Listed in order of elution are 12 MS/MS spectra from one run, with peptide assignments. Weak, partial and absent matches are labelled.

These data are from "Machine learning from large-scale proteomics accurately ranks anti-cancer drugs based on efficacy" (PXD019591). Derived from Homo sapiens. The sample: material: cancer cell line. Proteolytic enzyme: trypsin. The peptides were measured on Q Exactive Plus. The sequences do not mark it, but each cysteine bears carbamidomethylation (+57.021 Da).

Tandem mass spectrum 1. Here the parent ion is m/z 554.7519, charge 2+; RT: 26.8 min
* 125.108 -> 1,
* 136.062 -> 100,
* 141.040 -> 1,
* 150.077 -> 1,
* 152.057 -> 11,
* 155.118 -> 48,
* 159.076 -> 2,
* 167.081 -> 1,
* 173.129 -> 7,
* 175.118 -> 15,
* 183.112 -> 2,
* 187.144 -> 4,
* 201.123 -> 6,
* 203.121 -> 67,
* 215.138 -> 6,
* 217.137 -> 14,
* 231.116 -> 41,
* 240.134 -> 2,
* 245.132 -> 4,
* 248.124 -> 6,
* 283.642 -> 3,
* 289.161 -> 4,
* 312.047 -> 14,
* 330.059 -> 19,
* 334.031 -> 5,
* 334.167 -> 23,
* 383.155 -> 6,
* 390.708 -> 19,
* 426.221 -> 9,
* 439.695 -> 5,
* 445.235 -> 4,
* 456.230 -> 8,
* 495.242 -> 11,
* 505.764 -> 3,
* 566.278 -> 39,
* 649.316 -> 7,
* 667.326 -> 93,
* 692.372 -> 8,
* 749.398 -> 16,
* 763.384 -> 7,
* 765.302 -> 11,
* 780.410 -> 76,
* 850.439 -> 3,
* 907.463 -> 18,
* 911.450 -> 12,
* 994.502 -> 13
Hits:
1. VMITAS(ph)HNR	99%
Molecular formula: C42H74N15O16PS; Specificity: one end was not made by the enzyme
Fragment annotation:
ion	m/z
y1	175.118
internal-IT-CO	187.144
a2	203.121
internal-IT	215.138
internal-MI-CO	217.137
b2	231.116
internal-MI	245.132
y4-H3PO4²⁺	248.124
y5-H3PO4²⁺	283.642
y2	289.161
y6-H3PO4²⁺	334.167
y6²⁺	383.155
y7-H3PO4²⁺	390.708
y3	426.221
y7²⁺	439.695
y8-H3PO4²⁺	456.230
y4-H3PO4	495.242
prec-H3PO4²⁺	505.764
y5-H3PO4	566.278
y6-H3PO4	667.326
y6	765.302
y7-H3PO4	780.410
y8-H3PO4	911.450

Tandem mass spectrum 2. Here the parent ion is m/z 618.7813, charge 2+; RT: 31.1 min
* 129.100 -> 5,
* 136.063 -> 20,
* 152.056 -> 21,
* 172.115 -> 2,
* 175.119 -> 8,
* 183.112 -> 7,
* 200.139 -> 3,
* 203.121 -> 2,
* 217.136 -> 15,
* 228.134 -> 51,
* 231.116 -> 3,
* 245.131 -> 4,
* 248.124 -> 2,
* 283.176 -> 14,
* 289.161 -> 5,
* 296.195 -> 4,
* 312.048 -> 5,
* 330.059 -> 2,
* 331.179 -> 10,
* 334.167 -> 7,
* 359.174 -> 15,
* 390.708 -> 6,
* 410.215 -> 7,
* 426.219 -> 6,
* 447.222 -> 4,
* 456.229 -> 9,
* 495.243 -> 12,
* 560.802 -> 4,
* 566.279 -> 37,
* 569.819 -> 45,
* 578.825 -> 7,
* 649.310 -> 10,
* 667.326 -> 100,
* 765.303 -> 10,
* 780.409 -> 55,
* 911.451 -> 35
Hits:
1. AGVMITAS(ph)HNR	99%
Molecular formula: C47H82N17O18PS; Specificity: one end was not made by the enzyme
Fragment annotation:
ion	m/z
y1	175.119
a3	200.139
internal-VM-CO	203.121
internal-MI-CO	217.136
b3	228.134
internal-VM	231.116
internal-MI	245.131
y2	289.161
a4	331.179
y6-H3PO4²⁺	334.167
b4	359.174
y7-H3PO4²⁺	390.708
y3	426.219
y8-H3PO4²⁺	456.229
y4-H3PO4	495.243
y5-H3PO4	566.279
y6-H3PO4	667.326
y6	765.303
y7-H3PO4	780.409
y8-H3PO4	911.451

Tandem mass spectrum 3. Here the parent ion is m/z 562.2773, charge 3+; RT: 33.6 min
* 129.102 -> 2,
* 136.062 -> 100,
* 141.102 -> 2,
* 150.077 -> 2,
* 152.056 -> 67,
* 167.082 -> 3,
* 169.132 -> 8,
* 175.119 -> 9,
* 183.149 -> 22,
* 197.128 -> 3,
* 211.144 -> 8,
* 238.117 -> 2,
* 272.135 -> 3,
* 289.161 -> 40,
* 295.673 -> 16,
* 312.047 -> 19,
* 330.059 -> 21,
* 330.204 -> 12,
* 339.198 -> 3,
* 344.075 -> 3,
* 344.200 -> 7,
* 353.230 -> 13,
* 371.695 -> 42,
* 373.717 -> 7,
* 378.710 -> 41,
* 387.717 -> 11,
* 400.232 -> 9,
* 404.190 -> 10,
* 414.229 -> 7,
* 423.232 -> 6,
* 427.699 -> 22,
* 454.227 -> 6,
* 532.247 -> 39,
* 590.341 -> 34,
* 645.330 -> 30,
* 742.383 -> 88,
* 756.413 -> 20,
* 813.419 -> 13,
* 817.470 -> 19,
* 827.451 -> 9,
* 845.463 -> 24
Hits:
1. PVRPAS(ph)PSAPLQDNR	99%
Molecular formula: C68H114N23O25P; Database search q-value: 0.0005; Specificity: one end was not made by the enzyme
Fragment annotation:
ion	m/z
a2	169.132
y1	175.119
internal-PL-CO	183.149
b2	197.128
internal-PL	211.144
y2-NH3	272.135
y2	289.161
b6-H3PO4²⁺	295.673
b7-H3PO4²⁺	344.200
b3	353.230
y6²⁺	371.695
b8-H3PO4²⁺	387.717
y3	404.190
b9-H3PO4²⁺	423.232
b8-H2O²⁺	427.699
internal-PLQD	454.227
y4	532.247
b6-H3PO4	590.341
y5	645.330
y6	742.383
y7	813.419
b9-H3PO4	845.463

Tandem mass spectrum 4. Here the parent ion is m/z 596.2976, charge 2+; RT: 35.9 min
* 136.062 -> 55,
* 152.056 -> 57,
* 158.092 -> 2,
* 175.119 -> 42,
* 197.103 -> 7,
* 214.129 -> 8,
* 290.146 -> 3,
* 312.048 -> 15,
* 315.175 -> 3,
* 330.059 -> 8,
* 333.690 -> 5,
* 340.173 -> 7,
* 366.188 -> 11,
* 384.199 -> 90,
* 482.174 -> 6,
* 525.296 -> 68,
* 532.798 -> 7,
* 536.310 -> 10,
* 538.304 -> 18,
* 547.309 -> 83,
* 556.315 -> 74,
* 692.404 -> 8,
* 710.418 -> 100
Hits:
1. GRTS(ph)PPLLDR	95%
Molecular formula: C47H83N16O18P; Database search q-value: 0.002; Specificity: one end was not made by the enzyme
Fragment annotation:
ion	m/z
y1-NH3	158.092
y1	175.119
b2-NH3	197.103
b2	214.129
y2	290.146
b3	315.175
b4-H3PO4	384.199
b4	482.174
internal-PPLLD	536.310
prec-H3PO4²⁺	547.309
y6-H2O	692.404
y6	710.418

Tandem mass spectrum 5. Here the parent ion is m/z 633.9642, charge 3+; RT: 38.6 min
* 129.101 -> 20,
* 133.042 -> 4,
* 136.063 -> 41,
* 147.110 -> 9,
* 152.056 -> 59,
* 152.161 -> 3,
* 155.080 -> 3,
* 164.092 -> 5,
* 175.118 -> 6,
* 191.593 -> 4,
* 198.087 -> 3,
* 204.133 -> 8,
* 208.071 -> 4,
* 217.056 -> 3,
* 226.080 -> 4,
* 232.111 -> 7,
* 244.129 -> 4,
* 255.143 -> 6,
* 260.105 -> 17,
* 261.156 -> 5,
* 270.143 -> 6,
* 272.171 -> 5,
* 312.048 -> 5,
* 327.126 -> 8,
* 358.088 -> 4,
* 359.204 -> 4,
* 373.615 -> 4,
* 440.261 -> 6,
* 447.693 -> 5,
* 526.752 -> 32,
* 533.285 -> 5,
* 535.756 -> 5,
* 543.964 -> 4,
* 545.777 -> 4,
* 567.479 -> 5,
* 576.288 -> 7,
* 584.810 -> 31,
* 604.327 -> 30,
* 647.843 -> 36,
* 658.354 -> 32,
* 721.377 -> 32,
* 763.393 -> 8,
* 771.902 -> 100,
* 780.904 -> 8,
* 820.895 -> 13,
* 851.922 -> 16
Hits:
1. VCTFSPQRVS(ph)PTTSPR	90%
Molecular formula: C77H127N24O28PS
Fragment annotation:
ion	m/z
immonium C(cam)	133.042
y1	175.118
a2	232.111
y2-NH3	255.143
b2	260.105
y2	272.171
y3	359.204
y11-H3PO4²⁺	604.327
y12-H3PO4²⁺	647.843
y6	658.354
y13-H3PO4²⁺	721.377
y14-H3PO4²⁺	771.902
y14²⁺	820.895
y15-H3PO4²⁺	851.922

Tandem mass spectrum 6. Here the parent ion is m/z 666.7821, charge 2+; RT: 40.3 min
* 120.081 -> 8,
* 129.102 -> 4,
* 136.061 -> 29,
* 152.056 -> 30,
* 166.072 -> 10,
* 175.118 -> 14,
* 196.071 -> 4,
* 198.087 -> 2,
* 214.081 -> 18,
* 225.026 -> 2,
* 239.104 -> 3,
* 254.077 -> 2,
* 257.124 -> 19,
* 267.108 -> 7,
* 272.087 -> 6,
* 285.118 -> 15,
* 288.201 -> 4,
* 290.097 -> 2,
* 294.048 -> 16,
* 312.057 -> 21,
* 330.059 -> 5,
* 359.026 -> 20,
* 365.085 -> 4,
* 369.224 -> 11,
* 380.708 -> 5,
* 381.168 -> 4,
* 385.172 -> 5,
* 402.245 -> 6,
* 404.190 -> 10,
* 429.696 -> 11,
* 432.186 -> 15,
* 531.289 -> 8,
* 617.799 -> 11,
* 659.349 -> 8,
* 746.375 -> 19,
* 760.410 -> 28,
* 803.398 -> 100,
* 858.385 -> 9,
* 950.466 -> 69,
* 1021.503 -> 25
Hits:
1. S(ph)GSAFGSQENLR	90%
2. SGS(ph)AFGSQENLR	5%
Positional isomers that this scan does not fully resolve.
Molecular formula: C51H82N17O23P; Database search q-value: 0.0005; Specificity: one end was not made by the enzyme
Fragment annotation, taking the likeliest candidate:
ion	m/z
immonium F	120.081
y1	175.118
b3-H3PO4	214.081
b2	225.026
b4-H3PO4	285.118
y2	288.201
b3-H2O	294.048
b3	312.057
b4-H2O	365.085
y3	402.245
b5-H3PO4	432.186
y4	531.289
prec-H3PO4²⁺	617.799
y5	659.349
y6	746.375
y7	803.398
y8	950.466
y9	1021.503

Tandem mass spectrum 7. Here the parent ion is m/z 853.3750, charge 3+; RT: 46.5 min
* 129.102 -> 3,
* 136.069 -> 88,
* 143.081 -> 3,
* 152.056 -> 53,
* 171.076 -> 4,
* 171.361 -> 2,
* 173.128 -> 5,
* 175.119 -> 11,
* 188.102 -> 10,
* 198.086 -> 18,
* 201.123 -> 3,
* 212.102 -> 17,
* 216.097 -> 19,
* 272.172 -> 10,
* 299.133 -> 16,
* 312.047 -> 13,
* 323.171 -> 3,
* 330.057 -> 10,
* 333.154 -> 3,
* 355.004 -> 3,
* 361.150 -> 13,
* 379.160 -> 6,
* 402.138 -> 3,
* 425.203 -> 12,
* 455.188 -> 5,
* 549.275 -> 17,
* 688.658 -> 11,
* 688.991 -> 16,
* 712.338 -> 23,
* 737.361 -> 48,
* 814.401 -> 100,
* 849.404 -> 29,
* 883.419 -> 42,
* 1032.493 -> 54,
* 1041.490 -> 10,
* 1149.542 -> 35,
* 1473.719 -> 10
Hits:
1. NTYPNSSS(ph)PGPGGLGGSVHYATMAR	55%
2. NTYPNS(ph)SSPGPGGLGGSVHYATMAR	15%
3. NTYPNSS(ph)SPGPGGLGGSVHYATMAR	15%
Positional isomers that this scan does not fully resolve.
Fragment annotation, taking the likeliest candidate:
ion	m/z
y1	175.119
a2	188.102
b2-H2O	198.086
internal-PN	212.102
b2	216.097
internal-PNS	299.133
b3-H2O	361.150
b3	379.160
y7²⁺	425.203
y5	549.275
y6	712.338
y15²⁺	737.361
y17²⁺	814.401
y7	849.404
y22-H3PO4²⁺	1041.490
y11	1149.542
y15	1473.719

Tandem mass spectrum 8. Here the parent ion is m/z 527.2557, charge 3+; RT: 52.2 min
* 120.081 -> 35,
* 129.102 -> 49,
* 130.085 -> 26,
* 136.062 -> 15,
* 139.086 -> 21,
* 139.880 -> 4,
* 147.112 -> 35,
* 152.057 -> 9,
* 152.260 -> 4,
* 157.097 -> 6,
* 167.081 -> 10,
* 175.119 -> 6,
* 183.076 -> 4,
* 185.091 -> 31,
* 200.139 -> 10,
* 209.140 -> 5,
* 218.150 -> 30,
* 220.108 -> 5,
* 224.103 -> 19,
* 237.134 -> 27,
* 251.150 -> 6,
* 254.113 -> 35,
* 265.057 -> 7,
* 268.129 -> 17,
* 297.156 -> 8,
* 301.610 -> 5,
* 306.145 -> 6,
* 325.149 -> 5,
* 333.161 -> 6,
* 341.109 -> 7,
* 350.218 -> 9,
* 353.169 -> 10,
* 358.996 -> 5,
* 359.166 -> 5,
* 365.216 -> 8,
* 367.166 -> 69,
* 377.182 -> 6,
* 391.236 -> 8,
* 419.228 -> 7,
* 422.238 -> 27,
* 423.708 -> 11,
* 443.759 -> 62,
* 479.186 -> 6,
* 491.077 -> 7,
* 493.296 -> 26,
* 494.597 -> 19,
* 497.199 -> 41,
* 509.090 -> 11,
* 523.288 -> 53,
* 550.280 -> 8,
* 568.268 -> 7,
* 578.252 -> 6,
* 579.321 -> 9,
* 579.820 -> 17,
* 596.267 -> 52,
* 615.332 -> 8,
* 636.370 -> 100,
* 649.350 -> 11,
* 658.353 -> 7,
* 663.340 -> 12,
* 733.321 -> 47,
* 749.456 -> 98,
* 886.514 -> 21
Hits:
1. S(ph)PSAGDVHILTGFAK	90%
2. SPS(ph)AGDVHILTGFAK	5%
Positional isomers that this scan does not fully resolve.
Molecular formula: C67H107N18O24P; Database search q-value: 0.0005
Fragment annotation, taking the likeliest candidate:
ion	m/z
immonium F	120.081
y1-H2O	129.102
y1-NH3	130.085
y1	147.112
internal-PS-CO	157.097
b2-H3PO4	167.081
internal-PS	185.091
y2-H2O	200.139
internal-VH-CO	209.140
y2	218.150
internal-VH	237.134
internal-HI	251.150
b3-H3PO4	254.113
b2	265.057
internal-TGF	306.145
b4-H3PO4	325.149
internal-VHI	350.218
y3	365.216
b8-H3PO4²⁺	367.166
internal-TGFA	377.182
internal-LTGF	419.228
y4	422.238
b9-H3PO4²⁺	423.708
y8²⁺	443.759
y9²⁺	493.296
prec-H3PO4³⁺	494.597
b6-H3PO4	497.199
y5	523.288
y11²⁺	579.321
b7-H3PO4	596.267
y6	636.370
y13-H2O²⁺	649.350
y13²⁺	658.353
b8-H3PO4	733.321
y7	749.456
y8	886.514

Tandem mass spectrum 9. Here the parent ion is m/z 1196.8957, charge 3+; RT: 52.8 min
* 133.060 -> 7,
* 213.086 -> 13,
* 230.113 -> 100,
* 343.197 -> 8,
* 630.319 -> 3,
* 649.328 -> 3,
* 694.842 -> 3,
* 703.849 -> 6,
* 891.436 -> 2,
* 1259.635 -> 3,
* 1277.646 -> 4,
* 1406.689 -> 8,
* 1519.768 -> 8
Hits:
1. VTPDHVQNTATLEITSPTTES(ph)PHSYTSTAVIPN	30%
2. VTPDHVQNTATLEITS(ph)PTTESPHSYTSTAVIPN	25%
3. VTPDHVQNTATLEITSPTTESPHSYTS(ph)TAVIPN	5%
4. VTPDHVQNTATLEITSPTTESPHS(ph)YTSTAVIPN	5%
5. anything else	35%
Positional isomers that this scan does not fully resolve.
Fragment annotation, taking the likeliest candidate:
ion	m/z
y1	133.060
y2-NH3	213.086
y2	230.113
y3	343.197
b12-H2O²⁺	630.319
b6	649.328
b13-H2O²⁺	694.842
b13²⁺	703.849
b8	891.436
b12-H2O	1259.635
b12	1277.646
b13	1406.689
b14	1519.768

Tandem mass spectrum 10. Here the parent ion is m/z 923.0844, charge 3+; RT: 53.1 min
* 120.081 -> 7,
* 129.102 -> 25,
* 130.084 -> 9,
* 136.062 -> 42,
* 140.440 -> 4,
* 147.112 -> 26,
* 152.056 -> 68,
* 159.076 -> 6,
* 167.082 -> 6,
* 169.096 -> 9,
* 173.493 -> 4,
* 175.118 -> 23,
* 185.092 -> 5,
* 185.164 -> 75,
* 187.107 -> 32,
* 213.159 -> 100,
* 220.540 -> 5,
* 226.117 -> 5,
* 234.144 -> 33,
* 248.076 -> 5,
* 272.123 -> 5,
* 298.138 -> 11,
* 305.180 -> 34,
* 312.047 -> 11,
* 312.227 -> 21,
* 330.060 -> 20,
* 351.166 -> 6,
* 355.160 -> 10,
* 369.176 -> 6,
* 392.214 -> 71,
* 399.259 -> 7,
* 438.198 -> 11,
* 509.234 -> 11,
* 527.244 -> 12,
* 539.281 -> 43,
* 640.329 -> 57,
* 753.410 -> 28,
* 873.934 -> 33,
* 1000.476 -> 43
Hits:
1. IVVSPSTTAS(ph)PAEGTSSDSCLTFSASK	30%
2. IVVSPSTTASPAEGTS(ph)SDSCLTFSASK	20%
3. IVVSPSTTASPAEGTSS(ph)DSCLTFSASK	15%
4. IVVSPSTTASPAEGT(ph)SSDSCLTFSASK	10%
5. anything else	25%
Positional isomers that this scan does not fully resolve.
Fragment annotation, taking the likeliest candidate:
ion	m/z
immonium F	120.081
y1-H2O	129.102
y1-NH3	130.084
y1	147.112
internal-GT	159.076
internal-SP-H2O	167.082
internal-PA	169.096
internal-SP	185.092
a2	185.164
internal-VS	187.107
b2	213.159
y2	234.144
internal-SPS	272.123
internal-PAE	298.138
y3	305.180
b3	312.227
internal-PAEG	355.160
y4	392.214
b4	399.259
y5	539.281
y6	640.329
y7	753.410
y9	1000.476

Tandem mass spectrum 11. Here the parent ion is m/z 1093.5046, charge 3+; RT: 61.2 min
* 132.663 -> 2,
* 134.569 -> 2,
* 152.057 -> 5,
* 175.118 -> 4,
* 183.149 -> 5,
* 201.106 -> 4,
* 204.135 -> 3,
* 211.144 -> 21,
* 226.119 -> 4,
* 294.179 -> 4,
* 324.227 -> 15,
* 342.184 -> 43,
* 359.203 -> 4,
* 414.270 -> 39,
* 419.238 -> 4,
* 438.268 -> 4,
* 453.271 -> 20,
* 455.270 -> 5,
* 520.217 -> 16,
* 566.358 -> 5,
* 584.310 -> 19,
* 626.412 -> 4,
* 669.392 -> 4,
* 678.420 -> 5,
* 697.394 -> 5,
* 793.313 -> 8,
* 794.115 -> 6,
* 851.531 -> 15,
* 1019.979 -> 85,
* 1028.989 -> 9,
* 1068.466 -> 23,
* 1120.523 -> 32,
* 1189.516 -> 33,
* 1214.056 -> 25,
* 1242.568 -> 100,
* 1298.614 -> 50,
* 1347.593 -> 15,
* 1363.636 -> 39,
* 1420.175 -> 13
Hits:
1. MPLLELGGETTPPLSTERSPEAVGS(ph)ECPSR via the M+1 peak	50%
2. MPLLELGGETTPPLSTERS(ph)PEAVGSECPSR via the M+1 peak	30%
3. MPLLELGGETTPPLS(ph)TERSPEAVGSECPSR via the M+1 peak	5%
4. anything else	15%
Positional isomers that this scan does not fully resolve.
Fragment annotation, taking the likeliest candidate:
ion	m/z
y1	175.118
a2	201.106
internal-PLL	324.227
b3	342.184
y3	359.203
internal-PLLE	453.271
b4	455.270
b5	584.310
b6	697.394
y19²⁺	1068.466
y21-H3PO4²⁺	1120.523
y25-H3PO4²⁺	1298.614
y25²⁺	1347.593

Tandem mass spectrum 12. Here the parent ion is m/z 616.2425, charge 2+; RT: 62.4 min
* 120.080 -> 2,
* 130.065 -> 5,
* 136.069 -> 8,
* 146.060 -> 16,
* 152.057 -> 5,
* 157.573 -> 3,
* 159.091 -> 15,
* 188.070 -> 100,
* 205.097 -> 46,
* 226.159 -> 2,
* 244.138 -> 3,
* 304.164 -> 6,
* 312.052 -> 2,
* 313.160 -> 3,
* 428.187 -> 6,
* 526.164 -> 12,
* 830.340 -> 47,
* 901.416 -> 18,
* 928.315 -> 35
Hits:
1. RSS(ph)DSWEVW	90%
2. RS(ph)SDSWEVW	10%
Positional isomers that this scan does not fully resolve.
Molecular formula: C51H71N14O20P; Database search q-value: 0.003; Specificity: one end was not made by the enzyme
Fragment annotation, taking the likeliest candidate:
ion	m/z
immonium W	159.091
y1	205.097
b2	244.138
y2	304.164
b3-H3PO4	313.160
b4-H3PO4	428.187
b4	526.164
b7-H3PO4	830.340
b7	928.315